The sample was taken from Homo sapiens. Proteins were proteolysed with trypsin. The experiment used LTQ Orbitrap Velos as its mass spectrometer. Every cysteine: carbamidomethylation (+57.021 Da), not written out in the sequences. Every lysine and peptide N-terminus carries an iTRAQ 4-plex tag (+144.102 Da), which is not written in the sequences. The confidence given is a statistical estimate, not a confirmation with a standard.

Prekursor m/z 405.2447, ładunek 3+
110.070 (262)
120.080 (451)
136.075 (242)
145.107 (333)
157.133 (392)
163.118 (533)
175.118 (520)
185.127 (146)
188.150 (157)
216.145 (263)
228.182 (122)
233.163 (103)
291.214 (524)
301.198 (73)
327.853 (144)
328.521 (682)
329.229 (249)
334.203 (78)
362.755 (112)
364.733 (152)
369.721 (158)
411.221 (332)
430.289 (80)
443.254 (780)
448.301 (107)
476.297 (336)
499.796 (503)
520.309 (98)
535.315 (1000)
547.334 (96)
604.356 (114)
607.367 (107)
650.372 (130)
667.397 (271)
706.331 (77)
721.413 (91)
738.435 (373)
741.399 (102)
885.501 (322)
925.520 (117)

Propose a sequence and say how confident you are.
AIFAGYKR - highly likely, 90%

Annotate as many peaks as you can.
{"y1 +R": 175.118, "y4 +GYK": 667.397, "y4(2+)": 334.203, "y5 +A": 738.435, "y5(2+)": 369.721, "y6 +F": 885.501, "y6(2+)": 443.254, "y7(2+) +I": 499.796, "b1 +A": 216.145, "b2 +I": 329.229, "b3 +F": 476.297, "b4 +A": 547.334, "b5 +G": 604.356, "b7(2+) +YK": 520.309, "y2-NH3": 430.289, "y4-NH3": 650.372, "y5-NH3": 721.413, "a1": 188.150, "a3": 448.301, "prec(2+)": 607.367, "F immonium": 120.080, "Y immonium": 136.075, "whole tag": 145.107}

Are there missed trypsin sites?
1: after K7.